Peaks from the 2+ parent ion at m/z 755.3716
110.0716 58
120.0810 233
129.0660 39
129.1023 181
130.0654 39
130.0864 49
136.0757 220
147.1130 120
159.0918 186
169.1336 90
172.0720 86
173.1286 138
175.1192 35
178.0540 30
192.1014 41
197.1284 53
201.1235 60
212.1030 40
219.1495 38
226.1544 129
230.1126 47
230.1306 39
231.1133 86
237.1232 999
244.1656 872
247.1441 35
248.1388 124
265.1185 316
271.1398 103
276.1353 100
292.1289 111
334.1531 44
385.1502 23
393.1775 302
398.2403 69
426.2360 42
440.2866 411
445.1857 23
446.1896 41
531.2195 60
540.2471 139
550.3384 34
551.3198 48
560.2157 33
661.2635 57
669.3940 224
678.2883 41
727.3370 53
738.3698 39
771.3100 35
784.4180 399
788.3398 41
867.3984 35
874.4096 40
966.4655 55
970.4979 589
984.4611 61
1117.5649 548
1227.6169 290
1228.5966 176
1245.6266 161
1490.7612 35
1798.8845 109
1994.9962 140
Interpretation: TYQFWDTQPVPK (almost certain)
Chemical formula: C72H100N16O20
Mass error: -0.9 ppm
Bonds covered: 8 of 11
Organism: Nematostella vectensis
Residues whose order the peaks leave open: T1-Y2, T7-Q8, P9-V10
Fragment matches: 120.0810 -> imm(F), 129.1023 -> y1-18, 130.0864 -> y1-17, 136.0757 -> imm(Y), 147.1130 -> y1, 159.0918 -> imm(W), 169.1336 -> internal PV-28, 197.1284 -> internal PV, 212.1030 -> internal TQ-18, 226.1544 -> y2-18, 230.1126 -> internal TQ, 237.1232 -> a2, 244.1656 -> y2, 248.1388 -> internal QF-28, 265.1185 -> b2, 276.1353 -> internal QF, 292.1289 -> internal YQ, 334.1531 -> internal FW, 393.1775 -> b3, 426.2360 -> internal TQPV, 440.2866 -> y4, 531.2195 -> internal WDTQ, 540.2471 -> b4, 551.3198 -> y5-17, 669.3940 -> y6, 784.4180 -> y7, 970.4979 -> y8, 1117.5649 -> y9, 1227.6169 -> y10-18, 1228.5966 -> y10-17, 1245.6266 -> y10

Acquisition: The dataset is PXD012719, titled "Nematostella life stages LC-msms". The biological material was derived from Nematostella vectensis. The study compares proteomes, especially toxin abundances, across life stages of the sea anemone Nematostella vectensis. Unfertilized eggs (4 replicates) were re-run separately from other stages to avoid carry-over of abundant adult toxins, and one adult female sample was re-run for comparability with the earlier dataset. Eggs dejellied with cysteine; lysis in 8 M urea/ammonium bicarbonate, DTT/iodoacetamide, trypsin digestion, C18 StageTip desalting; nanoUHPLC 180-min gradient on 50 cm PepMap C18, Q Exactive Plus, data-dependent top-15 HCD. Digestion protease: trypsin. Fragment m/z values are singly charged equivalents where a charge could be assigned, and as recorded otherwise.